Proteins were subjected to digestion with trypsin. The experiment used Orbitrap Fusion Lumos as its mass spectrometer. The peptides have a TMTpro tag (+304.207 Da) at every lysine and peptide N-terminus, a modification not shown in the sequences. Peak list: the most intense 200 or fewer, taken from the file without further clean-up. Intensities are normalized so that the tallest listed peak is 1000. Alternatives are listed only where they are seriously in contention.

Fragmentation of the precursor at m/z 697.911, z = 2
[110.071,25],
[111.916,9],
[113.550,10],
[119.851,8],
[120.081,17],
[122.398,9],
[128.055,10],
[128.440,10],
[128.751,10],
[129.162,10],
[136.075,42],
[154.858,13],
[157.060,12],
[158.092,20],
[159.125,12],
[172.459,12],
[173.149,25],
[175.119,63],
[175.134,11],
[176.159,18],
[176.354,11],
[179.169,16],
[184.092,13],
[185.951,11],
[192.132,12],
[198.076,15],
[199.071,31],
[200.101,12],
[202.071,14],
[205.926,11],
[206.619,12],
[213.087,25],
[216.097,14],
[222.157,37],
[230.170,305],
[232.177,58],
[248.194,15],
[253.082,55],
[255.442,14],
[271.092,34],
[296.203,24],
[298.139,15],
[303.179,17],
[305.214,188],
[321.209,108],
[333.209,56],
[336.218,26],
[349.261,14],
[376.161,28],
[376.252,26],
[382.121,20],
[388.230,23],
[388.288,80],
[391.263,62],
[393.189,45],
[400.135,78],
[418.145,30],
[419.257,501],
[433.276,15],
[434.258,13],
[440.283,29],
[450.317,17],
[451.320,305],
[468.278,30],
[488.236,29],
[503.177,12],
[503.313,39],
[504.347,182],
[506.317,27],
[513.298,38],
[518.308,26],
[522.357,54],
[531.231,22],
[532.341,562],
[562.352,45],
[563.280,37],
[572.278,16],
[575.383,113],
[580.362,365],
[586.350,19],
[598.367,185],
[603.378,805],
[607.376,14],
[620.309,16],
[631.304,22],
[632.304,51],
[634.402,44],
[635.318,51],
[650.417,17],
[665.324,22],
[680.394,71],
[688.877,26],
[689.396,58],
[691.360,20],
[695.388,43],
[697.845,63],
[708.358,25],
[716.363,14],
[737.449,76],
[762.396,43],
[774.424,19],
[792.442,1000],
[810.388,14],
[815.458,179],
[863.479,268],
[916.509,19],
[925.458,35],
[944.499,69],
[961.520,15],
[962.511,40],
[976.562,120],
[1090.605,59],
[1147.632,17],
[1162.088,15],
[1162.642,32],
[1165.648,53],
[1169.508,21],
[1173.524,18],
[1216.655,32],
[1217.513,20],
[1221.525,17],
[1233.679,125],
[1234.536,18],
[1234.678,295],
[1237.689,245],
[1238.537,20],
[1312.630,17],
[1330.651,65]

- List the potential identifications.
  NLAPDEK (near certain, 99%)

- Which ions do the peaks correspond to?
  792.442 -> y4, 603.378 -> b3, 532.341 -> b2, 419.257 -> b1, 580.362 -> y2, 451.320 -> y1, 863.479 -> y5, 305.214 -> cleaved tag, 504.347 -> a2, 815.458 -> b5, 976.562 -> y6, 575.383 -> a3, 944.499 -> b6, 391.263 -> a1, 689.396 -> prec-NH3^2+, 562.352 -> y2-H2O, 695.388 -> y3, 213.087 -> PD internal, 916.509 -> a6, 586.350 -> b3-NH3, 774.424 -> y4-H2O

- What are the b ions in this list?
  b1, b2, b3, b5 and b6.

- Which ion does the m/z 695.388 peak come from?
  m/z 695.388 is assigned as y3, that is, the last 3 residues (DEK), charge 1+.

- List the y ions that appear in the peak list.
  y1, y2, y3, y4, y5 and y6.

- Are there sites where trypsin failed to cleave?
  No missed cleavages.